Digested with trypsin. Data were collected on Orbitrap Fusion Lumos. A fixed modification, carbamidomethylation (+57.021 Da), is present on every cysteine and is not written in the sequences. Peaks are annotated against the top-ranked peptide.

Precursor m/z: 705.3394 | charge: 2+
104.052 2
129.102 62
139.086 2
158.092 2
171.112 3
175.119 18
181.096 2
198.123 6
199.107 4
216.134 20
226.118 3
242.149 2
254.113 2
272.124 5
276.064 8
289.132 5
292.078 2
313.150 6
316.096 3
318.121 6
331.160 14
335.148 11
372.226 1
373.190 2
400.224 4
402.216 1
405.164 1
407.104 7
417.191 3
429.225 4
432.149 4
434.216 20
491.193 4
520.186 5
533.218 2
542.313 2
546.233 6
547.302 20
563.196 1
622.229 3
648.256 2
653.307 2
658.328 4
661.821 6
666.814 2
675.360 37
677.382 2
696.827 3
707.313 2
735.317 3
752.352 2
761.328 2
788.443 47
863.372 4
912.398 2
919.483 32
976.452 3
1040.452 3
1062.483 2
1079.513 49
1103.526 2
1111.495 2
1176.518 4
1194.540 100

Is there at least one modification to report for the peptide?
None to report.

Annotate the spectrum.
y1	175.12
y2	335.15
y3	434.22
y4	547.30
y5	675.36
y6	788.44
y7	919.48
y8	1079.51
y9	1194.54
y10 2+	661.82
b2	216.13
b3	331.16
b4	491.19
b5	622.23
b6	735.32
b7	863.37
b8	976.45
y1-NH3	158.09
y2-NH3	318.12
y3-NH3	417.19
y5-NH3	658.33
y8-NH3	1062.48
y10-NH3 2+	653.31
b2-H2O	198.12
b2-NH3	199.11
b3-H2O	313.15
precursor-NH3 2+	696.83
int. LQ	242.15
int. DC	276.06
int. CM	292.08
int. MLQ	373.19
int. CML	405.16
int. DCM	407.10
int. DCML	520.19
int. CMLQ	533.22
imm M	104.05

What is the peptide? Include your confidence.
SKDCMLQIVCR (0.99)

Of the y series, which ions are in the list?
y1, y2, y3, y4, y5, y6, y7, y8, y9 and y10.

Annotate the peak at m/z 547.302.
m/z 547.302 is labelled y4, which refers to the last 4 residues (IVCR), charge 1+.

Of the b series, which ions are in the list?
b2, b3, b4, b5, b6, b7 and b8.